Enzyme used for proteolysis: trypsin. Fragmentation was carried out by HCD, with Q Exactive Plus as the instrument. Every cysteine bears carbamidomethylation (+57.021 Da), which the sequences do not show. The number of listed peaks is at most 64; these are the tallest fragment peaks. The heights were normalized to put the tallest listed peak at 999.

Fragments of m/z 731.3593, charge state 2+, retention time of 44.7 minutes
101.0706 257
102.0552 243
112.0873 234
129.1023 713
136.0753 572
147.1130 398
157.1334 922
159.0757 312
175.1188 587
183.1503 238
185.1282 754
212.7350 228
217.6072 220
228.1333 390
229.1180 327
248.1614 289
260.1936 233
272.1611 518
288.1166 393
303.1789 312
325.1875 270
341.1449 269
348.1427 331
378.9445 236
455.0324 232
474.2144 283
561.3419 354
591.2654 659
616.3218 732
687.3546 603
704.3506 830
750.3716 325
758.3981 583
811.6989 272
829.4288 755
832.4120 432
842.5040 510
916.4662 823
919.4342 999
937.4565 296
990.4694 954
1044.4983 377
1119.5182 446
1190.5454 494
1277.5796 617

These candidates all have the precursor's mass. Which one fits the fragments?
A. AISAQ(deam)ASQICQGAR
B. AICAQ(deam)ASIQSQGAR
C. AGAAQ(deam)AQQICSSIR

A (AISAQ(deam)ASQICQGAR).

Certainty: 99%
Peaks accounted for: 101.0706 Imm-Q; 112.0873 Imm-R-NH3; 157.1334 a2; 159.0757 int(SA); 175.1188 y1; 185.1282 b2; 272.1611 b3; 288.1166 int(SAQ(deam)); 303.1789 y3; 325.1875 b4-H2O; 591.2654 y5; 704.3506 y6; 832.4120 y7; 919.4342 y8; 990.4694 y9; 1119.5182 y10; 1190.5454 y11; 1277.5796 y12